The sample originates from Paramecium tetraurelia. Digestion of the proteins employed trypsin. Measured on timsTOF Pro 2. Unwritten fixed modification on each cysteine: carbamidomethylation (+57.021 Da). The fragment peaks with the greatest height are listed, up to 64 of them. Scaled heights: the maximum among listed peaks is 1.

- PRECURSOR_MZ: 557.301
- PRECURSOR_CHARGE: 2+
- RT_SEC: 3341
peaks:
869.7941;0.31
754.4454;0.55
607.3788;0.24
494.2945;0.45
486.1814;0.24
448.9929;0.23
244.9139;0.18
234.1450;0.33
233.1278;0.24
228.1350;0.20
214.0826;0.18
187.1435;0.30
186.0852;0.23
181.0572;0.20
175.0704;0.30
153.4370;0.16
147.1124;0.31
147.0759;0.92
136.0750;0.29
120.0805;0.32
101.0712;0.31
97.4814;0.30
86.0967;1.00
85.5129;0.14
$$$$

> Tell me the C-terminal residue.
K, that is, lysine.

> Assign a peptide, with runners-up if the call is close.
- SSGQFIFLSK (very strong, 99%)

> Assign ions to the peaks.
mz,ion
147.11,y1
234.15,y2
494.29,y4
607.38,y5
754.45,y6
175.07,b2
214.08,b3-18
147.08,a2
186.09,GQ internal
86.10,immonium L/I
101.07,immonium Q
120.08,immonium F

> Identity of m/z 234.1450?
For m/z 234.1450, the assignment is y2: the last 2 residues (SK), charge 1+.